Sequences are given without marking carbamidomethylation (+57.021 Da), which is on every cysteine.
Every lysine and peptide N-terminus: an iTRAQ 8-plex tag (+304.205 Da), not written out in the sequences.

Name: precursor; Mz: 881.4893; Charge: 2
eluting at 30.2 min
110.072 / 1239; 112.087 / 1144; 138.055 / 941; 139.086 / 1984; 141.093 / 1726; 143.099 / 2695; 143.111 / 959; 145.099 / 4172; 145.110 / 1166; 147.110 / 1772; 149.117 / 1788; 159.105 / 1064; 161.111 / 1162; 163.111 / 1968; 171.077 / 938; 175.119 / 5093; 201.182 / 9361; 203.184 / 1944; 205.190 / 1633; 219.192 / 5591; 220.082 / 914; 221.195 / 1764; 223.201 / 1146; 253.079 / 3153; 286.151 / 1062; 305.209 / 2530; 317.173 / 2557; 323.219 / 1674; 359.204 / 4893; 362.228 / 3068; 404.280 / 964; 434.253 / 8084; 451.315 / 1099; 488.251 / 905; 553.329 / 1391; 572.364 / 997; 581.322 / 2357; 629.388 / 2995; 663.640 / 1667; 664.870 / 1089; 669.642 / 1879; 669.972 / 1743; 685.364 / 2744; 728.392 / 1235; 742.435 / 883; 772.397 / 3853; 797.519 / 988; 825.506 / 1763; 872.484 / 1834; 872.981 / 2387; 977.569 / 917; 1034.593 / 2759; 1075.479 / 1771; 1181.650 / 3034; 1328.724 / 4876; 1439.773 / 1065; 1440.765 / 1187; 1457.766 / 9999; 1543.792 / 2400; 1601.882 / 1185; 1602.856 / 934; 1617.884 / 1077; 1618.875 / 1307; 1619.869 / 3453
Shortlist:
#1 EFFGGKEPSR (0.99)
Mods: only the fixed ones
Formula: C66[13C]14H124N20[15N]2O22
Theoretical neutral mass: 1760.9671 Da
Mass error: -1.7 ppm
Matched intensity: 28%
Order not shown by the fragments: G5-K6, P8-S9
Fragment assignments: 175.119 = y1; 359.204 = y3; 488.251 = y4; 977.569 = y6; 1034.593 = y7; 1181.650 = y8; 1328.724 = y9; 664.870 = y9 2+; 434.253 = b1; 581.322 = b2; 728.392 = b3; 553.329 = a2; 872.484 = p-H2O 2+; 872.981 = p-NH3 2+; 112.087 = imm R-NH3

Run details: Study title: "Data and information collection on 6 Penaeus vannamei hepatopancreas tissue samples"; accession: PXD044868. Origin (species): Penaeus vannamei. Recorded for this sample: material: hepatopancreas; treatment: white spot syndrome virus infection; time: 12 h post infection. Digested with trypsin. The peptides were measured on Q Exactive HF.